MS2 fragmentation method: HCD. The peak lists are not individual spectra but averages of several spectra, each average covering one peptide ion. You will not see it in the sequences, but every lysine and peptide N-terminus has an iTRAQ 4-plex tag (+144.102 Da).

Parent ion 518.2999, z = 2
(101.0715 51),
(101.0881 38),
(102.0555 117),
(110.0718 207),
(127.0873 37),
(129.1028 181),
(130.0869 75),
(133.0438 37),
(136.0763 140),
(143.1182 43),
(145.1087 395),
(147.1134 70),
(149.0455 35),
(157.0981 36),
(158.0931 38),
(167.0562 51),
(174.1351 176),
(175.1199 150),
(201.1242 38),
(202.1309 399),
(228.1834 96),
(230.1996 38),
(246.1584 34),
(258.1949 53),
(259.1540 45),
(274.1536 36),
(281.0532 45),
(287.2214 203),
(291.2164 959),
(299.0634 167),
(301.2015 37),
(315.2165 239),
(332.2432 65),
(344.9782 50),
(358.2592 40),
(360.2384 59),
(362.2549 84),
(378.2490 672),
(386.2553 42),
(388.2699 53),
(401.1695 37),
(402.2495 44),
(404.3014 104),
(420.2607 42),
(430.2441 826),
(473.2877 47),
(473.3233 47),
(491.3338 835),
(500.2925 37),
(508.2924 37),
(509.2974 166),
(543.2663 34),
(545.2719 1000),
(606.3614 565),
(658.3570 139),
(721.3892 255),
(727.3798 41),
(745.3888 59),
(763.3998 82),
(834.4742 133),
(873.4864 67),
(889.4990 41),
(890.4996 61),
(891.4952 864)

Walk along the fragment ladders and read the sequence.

Precursor neutral mass is 1034.585 Da (m/z 518.2999, charge state 2+).

Take water plus a proton (19.018) as the start and read the y series from the C-terminus:
y1 291.2164: +272.1986 = K(+144.10)
y2 378.2490: +87.0326 = S
y3 491.3338: +113.0848 = L/I
y4 606.3614: +115.0276 = D
y5 721.3892: +115.0278 = D
y6 834.4742: +113.0850 = L/I
Gap between the last y ion and the whole peptide (MH+): 201.12 = G with the terminal +144.10

We read the b series from the N-terminus, starting from a proton (1.007):
b1 202.1309: +201.1236 = G with the terminal +144.10
b2 315.2165: +113.0856 = L/I
b3 430.2441: +115.0276 = D
b4 545.2719: +115.0278 = D
b5 658.3570: +113.0851 = L/I
b6 745.3888: +87.0318 = S
Taking water and the last b ion from MH+ leaves 272.19 = K(+144.10)

The match is GLDDLSK (calculated mass 1034.585 Da). Caveat: nothing in these steps tells L from I.

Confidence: near certain
Assigned peaks:
545.27  b4
291.22  y1
491.33  y3
430.24  b3
378.25  y2
606.36  y4
202.13  b1
145.11  cleaved tag
721.39  y5
315.22  b2
287.22  a2
174.14  a1
509.30  prec-H2O++
658.36  b5
834.47  y6
745.39  b6
360.24  y2-H2O
473.32  y3-H2O
402.25  a3
727.38  b6-H2O
201.12  internal LS